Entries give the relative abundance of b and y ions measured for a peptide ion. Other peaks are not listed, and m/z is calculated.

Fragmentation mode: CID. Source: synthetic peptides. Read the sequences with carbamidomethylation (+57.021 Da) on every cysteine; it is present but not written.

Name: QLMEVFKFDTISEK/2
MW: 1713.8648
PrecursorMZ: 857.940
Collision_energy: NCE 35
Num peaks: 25
242.150 3 b2
373.190 19 b3
438.736 2 b7²⁺
484.258 12 y8²⁺
502.233 40 b4
557.793 1 y9²⁺
569.784 3 b9²⁺
577.319 3 y5
601.301 11 b5
607.327 3 y10²⁺
671.848 5 y11²⁺
676.850 2 b11²⁺
692.346 5 y6
720.366 2 b12²⁺
737.368 2 y12²⁺
748.370 2 b6
793.910 6 y13²⁺
839.415 13 y7
967.509 5 y8
1114.578 57 y9
1213.646 16 y10
1342.689 12 y11
1439.724 1 b12
1473.729 100 y12
1568.766 9 b13

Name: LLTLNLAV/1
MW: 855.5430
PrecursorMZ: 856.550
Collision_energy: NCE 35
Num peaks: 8
328.223 2 b3
416.250 4 y4
529.334 3 y5
555.350 24 b5
630.382 18 y6
668.434 73 b6
739.471 100 b7
743.466 5 y7

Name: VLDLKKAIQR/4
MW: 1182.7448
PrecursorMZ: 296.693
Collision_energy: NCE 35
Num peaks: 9
175.119 1 y1
213.160 3 b2
286.196 100 y7³⁺
303.178 1 y2
324.538 4 y8³⁺
328.187 16 b3
362.233 52 y9³⁺
372.248 3 y6²⁺
428.790 1 y7²⁺

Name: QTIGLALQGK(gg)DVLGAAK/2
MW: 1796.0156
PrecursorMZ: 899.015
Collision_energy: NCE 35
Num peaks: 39
289.187 4 y3
343.198 2 b3
346.208 27 y4
400.219 1 b4
458.267 1 y8²⁺
459.293 16 y5
486.777 2 y9²⁺
513.303 2 b5
558.361 22 y6
584.340 5 b6
607.349 5 y11²⁺
620.338 1 b11²⁺
642.867 17 y12²⁺
673.388 24 y7
697.424 7 b7
699.409 8 y13²⁺
726.414 2 b13²⁺
727.920 38 y14²⁺
784.462 51 y15²⁺
790.444 5 b15²⁺
825.483 19 b8
825.962 17 b16²⁺
834.986 12 y16²⁺
882.504 27 b9
915.526 13 y8
972.547 100 y9
1100.606 43 y10
1124.642 7 b10
1213.690 60 y11
1239.669 4 b11
1284.727 46 y12
1338.738 4 b12
1397.811 3 y13
1451.822 7 b13
1454.833 17 y14
1508.843 3 b14
1567.917 1 y15
1579.880 3 b15
1650.917 4 b16

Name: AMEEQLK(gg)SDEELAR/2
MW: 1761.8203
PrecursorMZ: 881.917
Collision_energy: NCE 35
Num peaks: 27
332.127 2 b3
359.240 7 y3
461.170 3 b4
488.283 9 y4
531.265 1 y8²⁺
587.807 3 y9²⁺
589.229 8 b5
617.325 17 y5
651.836 3 y10²⁺
702.313 20 b6
716.357 8 y11²⁺
732.352 22 y6
780.879 9 y12²⁺
819.384 100 y7
846.399 6 y13²⁺
944.451 29 b7
1031.483 6 b8
1061.522 66 y8
1146.510 8 b9
1174.606 33 y9
1275.552 3 b10
1302.665 10 y10
1404.595 4 b11
1431.707 3 y11
1517.679 5 b12
1560.750 1 y12
1588.716 8 b13

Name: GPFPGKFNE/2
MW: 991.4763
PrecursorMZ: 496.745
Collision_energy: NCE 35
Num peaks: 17
148.060 1 y1
155.081 7 b2
262.103 2 y2
302.150 39 b3
346.174 3 y6²⁺
399.203 8 b4
409.172 3 y3
419.708 30 y7²⁺
423.219 3 b8²⁺
456.224 1 b5
468.235 4 y8²⁺
584.319 2 b6
594.288 5 y5
691.341 100 y6
731.388 2 b7
838.409 9 y7
845.430 5 b8

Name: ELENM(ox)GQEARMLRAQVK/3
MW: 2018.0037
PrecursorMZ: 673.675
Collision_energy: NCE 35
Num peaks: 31
243.134 6 b2
246.181 3 y2
357.735 3 y6²⁺
372.177 3 b3
374.240 1 y3
423.255 3 y7²⁺
445.277 5 y4
486.219 2 b4
501.305 3 y8²⁺
536.824 25 y9²⁺
587.761 15 b10²⁺
601.378 24 y5
633.255 6 b5
653.282 22 b11²⁺
665.375 46 y11²⁺
693.885 45 y12²⁺
714.462 2 y6
767.403 23 y13²⁺
787.874 1 b13²⁺
818.335 5 b7
823.393 2 b14²⁺
824.424 81 y14²⁺
845.503 4 y7
887.422 12 b15²⁺
888.946 100 y15²⁺
936.956 19 b16²⁺
945.488 8 y16²⁺
947.378 3 b8
1001.604 3 y8
1072.641 1 y9
1201.683 1 y10

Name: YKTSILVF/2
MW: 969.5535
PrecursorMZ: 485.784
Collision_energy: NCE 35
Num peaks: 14
166.086 44 y1
265.155 18 y2
292.166 12 b2
353.710 3 b6²⁺
378.239 11 y3
393.213 3 b3
403.245 40 b7²⁺
404.252 2 y7²⁺
480.245 1 b4
593.329 15 b5
679.403 10 y6
706.413 32 b6
805.482 100 b7
807.497 2 y7

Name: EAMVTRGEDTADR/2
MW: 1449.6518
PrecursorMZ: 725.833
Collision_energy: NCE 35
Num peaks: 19
290.146 2 y2
332.127 1 b3
361.183 1 y3
460.215 1 y8²⁺
462.231 88 y4
510.739 1 y9²⁺
560.273 4 y10²⁺
577.258 12 y5
625.793 10 y11²⁺
661.312 20 y12²⁺
688.345 9 b6
706.300 1 y6
745.366 3 b7
763.322 16 y7
874.409 12 b8
989.436 100 b9
1090.483 2 b10
1161.521 2 b11
1276.547 38 b12